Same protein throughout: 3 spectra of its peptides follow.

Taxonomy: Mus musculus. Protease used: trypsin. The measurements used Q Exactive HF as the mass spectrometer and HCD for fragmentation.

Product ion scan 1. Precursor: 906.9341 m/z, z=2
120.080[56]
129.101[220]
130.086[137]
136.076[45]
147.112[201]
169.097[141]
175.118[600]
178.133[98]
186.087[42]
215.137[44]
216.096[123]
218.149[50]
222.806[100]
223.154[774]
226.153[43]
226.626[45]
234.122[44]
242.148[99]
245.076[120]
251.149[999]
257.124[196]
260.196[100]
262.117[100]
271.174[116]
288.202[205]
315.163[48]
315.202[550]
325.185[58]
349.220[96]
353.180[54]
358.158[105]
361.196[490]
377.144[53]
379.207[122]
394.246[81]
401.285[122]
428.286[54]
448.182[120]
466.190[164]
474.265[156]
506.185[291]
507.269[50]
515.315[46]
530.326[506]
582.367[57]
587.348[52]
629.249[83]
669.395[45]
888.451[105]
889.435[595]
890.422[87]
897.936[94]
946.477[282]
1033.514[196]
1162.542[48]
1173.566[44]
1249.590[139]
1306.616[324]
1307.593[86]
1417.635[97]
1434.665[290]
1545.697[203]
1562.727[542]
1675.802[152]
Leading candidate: HLQQGSESPMMIGELR
P(correct): 0.99
Lower-ranked matches: none
Matched peaks: y(1) at 175.118; internal QG at 186.087; a(2) at 223.154; internal LQ at 242.148; b(2) at 251.149; internal QQ at 257.124; y(2)-NH3 at 271.174; y(2) at 288.202; b(3)-H2O at 361.196; b(3) at 379.207; y(4) at 474.265; b(4) at 507.269; y(5) at 587.348; precursor-H2O 2+ at 897.936; y(8) at 946.477; y(9) at 1033.514; y(10) at 1162.542; y(11) at 1249.590; y(12) at 1306.616; y(13)-NH3 at 1417.635; y(13) at 1434.665; y(14)-NH3 at 1545.697; y(14) at 1562.727; y(15) at 1675.802

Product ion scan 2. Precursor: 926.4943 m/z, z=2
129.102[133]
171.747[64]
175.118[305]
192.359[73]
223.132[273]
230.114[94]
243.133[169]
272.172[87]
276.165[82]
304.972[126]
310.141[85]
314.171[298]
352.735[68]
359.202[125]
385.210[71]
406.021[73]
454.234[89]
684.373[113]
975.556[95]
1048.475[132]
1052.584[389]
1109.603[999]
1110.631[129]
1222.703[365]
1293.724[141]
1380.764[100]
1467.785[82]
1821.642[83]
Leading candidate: LEAASSALGGPTLTHAVTR
P(correct): 0.99
Lower-ranked matches: none
Matched peaks: y(1) at 175.118; internal AAS at 230.114; b(2) at 243.133; y(2) at 276.165; b(3) at 314.171; b(4) at 385.210; b(5)-H2O at 454.234; y(6) at 684.373; y(10) at 1052.584; y(11) at 1109.603; y(13) at 1293.724; y(14) at 1380.764; y(15) at 1467.785

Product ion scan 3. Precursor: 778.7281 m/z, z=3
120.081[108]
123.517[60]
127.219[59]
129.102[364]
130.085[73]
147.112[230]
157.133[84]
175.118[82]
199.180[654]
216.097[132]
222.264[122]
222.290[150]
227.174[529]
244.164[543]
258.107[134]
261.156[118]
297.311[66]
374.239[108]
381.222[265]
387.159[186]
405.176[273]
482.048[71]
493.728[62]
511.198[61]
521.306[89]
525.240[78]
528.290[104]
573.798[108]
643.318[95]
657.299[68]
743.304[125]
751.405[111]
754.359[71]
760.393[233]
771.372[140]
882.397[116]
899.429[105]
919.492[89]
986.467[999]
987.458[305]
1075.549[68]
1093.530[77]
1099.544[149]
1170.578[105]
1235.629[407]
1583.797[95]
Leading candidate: IIVNSHSPASSAAISQQDFHPK
P(correct): 0.99
Lower-ranked matches: none
Matched peaks: imm F at 120.081; y(1)-H2O at 129.102; y(1)-NH3 at 130.085; y(1) at 147.112; a(2) at 199.180; internal SQ at 216.097; b(2) at 227.174; y(2) at 244.164; y(3) at 381.222; y(8) 2+ at 493.728; y(4) at 528.290; b(12)-H2O 2+ at 573.798; y(5) at 643.318; b(7) at 751.405; y(6) at 771.372; y(7)-NH3 at 882.397; y(7) at 899.429; b(9) at 919.492; y(8) at 986.467; b(11)-H2O at 1075.549; y(9) at 1099.544; y(10) at 1170.578; b(13) at 1235.629

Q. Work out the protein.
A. Ubiquitin carboxyl-terminal hydrolase 24 (Usp24, B1AY13).